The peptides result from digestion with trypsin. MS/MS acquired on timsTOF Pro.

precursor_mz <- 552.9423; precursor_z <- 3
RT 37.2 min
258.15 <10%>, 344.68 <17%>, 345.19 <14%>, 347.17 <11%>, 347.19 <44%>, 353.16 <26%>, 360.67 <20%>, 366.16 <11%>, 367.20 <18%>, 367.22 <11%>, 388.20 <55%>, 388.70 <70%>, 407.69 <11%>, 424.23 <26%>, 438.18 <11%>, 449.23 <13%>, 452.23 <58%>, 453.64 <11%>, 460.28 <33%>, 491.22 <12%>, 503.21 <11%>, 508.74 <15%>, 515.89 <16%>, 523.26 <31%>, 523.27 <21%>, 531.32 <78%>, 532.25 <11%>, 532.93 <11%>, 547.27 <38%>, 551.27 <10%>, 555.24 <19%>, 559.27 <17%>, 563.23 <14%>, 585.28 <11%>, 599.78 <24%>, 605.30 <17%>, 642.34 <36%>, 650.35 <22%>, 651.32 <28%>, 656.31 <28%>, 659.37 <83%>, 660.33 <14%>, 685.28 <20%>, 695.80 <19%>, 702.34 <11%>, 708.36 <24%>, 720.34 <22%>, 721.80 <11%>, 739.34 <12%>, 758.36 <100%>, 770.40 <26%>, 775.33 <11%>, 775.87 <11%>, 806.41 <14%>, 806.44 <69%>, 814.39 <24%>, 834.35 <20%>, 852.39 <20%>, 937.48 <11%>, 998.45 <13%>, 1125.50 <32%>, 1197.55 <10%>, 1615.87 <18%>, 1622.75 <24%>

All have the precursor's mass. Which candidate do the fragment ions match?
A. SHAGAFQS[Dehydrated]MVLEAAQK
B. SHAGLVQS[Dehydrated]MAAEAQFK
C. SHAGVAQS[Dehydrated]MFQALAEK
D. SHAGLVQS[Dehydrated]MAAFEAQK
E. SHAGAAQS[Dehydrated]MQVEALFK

Answer: C

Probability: 90%
Labelled peaks:
- y3, 347.19
- y4, 460.28
- y5, 531.32
- y6, 659.37
- y7, 806.44
- y8, 937.48
- b4, 353.16
- b5, 452.23
- b6, 523.27
- b7, 651.32
- b8, 720.34
- b8++, 360.67
- b10, 998.45
- b12, 1197.55
- y2-H2O, 258.15
- y6-NH3, 642.34
- y10-NH3++, 559.27
- y14-NH3++, 708.36
- b8-H2O, 702.34
- b9-NH3, 834.35
- b10-NH3++, 491.22
- b11-NH3++, 555.24
- precursor-NH3+++, 547.27
- internal FQA, 347.17